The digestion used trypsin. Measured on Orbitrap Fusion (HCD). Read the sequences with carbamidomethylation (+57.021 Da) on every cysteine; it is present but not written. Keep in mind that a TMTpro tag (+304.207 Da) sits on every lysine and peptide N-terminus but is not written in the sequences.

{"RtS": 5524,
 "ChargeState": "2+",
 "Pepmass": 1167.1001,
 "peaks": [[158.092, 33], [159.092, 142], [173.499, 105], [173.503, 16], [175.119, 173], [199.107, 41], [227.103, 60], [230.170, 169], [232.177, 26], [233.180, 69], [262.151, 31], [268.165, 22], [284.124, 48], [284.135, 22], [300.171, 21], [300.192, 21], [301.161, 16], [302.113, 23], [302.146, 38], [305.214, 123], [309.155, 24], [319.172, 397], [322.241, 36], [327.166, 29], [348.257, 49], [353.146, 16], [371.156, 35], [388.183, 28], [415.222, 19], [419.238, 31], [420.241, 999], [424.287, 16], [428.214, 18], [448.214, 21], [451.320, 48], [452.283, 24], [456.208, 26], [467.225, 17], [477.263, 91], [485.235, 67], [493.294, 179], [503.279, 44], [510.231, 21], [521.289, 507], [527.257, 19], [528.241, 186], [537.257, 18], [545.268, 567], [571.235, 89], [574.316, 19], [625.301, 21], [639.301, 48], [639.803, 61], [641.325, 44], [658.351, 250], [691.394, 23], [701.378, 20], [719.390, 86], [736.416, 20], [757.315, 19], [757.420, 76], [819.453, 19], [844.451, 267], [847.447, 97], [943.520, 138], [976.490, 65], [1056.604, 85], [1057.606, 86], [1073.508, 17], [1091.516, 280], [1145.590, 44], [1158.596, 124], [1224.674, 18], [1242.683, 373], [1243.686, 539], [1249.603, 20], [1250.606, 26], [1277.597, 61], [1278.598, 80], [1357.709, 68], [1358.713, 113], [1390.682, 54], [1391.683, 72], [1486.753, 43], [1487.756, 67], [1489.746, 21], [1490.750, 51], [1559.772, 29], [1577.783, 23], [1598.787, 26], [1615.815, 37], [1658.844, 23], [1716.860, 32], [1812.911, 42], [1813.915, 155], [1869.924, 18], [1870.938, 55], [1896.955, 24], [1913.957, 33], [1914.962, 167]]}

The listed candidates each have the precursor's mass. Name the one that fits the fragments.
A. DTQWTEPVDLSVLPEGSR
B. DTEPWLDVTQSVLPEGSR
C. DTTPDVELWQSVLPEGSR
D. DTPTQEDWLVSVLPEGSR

Answer: D
Matched b and y fragment ions: 13 for A, 13 for B, 15 for C and 24 for D.

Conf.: almost certain
Ion assignments:
ion	m/z
y(1)-NH3	158.09
imm. W	159.09
y(1)	175.12
TP internal	199.11
PE internal	227.10
y(2)	262.15
PEG internal	284.12
WL internal	300.17
LVS internal	300.19
y(3)-H2O	301.16
DW internal	302.11
y(3)-NH3	302.15
tag ion	305.21
PTQ-H2O internal	309.16
y(3)	319.17
PTQ internal	327.17
PEGS internal	371.16
b(1)	420.24
TPTQ internal	428.21
y(4)	448.21
PTQE internal	456.21
a(2)	493.29
b(2)-H2O	503.28
b(2)	521.29
y(5)-H2O	527.26
y(5)-NH3	528.24
y(5)	545.27
PTQED internal	571.24
y(6)-NH3	641.33
y(6)	658.35
a(4)	691.39
b(4)-H2O	701.38
b(4)	719.39
PTQEDW internal	757.32
y(7)	757.42
a(5)	819.45
y(8)	844.45
b(5)	847.45
y(9)	943.52
b(6)	976.49
y(10)	1056.60
y(10)+i	1057.61
b(7)-H2O	1073.51
b(7)	1091.52
precursor-NH3(2+)	1158.60
y(11)-H2O	1224.67
y(11)	1242.68
y(11)+i	1243.69
a(8)	1249.60
a(8)+i	1250.61
b(8)	1277.60
b(8)+i	1278.60
y(12)	1357.71
y(12)+i	1358.71
b(9)	1390.68
b(9)+i	1391.68
y(13)	1486.75
y(13)+i	1487.76
b(10)	1489.75
y(16)	1812.91
y(17)	1913.96